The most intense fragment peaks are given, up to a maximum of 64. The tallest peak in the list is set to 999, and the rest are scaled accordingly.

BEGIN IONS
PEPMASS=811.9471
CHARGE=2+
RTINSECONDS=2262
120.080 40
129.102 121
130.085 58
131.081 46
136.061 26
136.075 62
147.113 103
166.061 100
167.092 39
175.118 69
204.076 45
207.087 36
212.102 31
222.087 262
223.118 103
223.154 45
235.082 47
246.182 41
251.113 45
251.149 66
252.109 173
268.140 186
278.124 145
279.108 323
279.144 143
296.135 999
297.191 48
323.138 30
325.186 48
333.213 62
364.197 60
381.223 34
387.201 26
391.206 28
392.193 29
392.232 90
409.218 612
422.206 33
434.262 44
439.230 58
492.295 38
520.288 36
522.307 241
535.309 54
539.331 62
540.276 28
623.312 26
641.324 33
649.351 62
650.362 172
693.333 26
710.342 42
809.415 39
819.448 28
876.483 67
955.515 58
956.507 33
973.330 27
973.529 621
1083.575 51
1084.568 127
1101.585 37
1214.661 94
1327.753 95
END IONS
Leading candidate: (cam)-THLLQPGGLNTTSVK (uncertain, 60%) or TH(cam)LLQPGGLNTTSVK (outside chance, 10%)
The fragments leave the site open.
Precursor neutral mass: 1621.880 Da
Peak annotations, taking the likeliest candidate: 147.11: y1; 246.18: y2; 333.21: y3; 434.26: y4; 535.31: y5; 649.35: y6; 819.45: y8; 876.48: y9; 973.53: y10; 1101.59: y11; 1214.66: y12; 1327.75: y13; 296.14: b2; 409.22: b3; 522.31: b4; 650.36: b5; 129.10: y1-H2O; 130.09: y1-NH3; 955.52: y10-H2O; 956.51: y10-NH3; 1083.58: y11-H2O; 1084.57: y11-NH3; 278.12: b2-H2O; 391.21: b3-H2O; 131.08: a1; 268.14: a2; 381.22: a3; 212.10: PGG internal; 223.15: HL-CO internal; 251.15: HL internal; 325.19: PGGL internal; 439.23: PGGLN internal; 492.30: HLLQ internal; 540.28: PGGLNT internal

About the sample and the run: This sample is of Escherichia coli origin. The peptides result from digestion with trypsin. The instrument in this experiment was Q Exactive; ions were fragmented by HCD.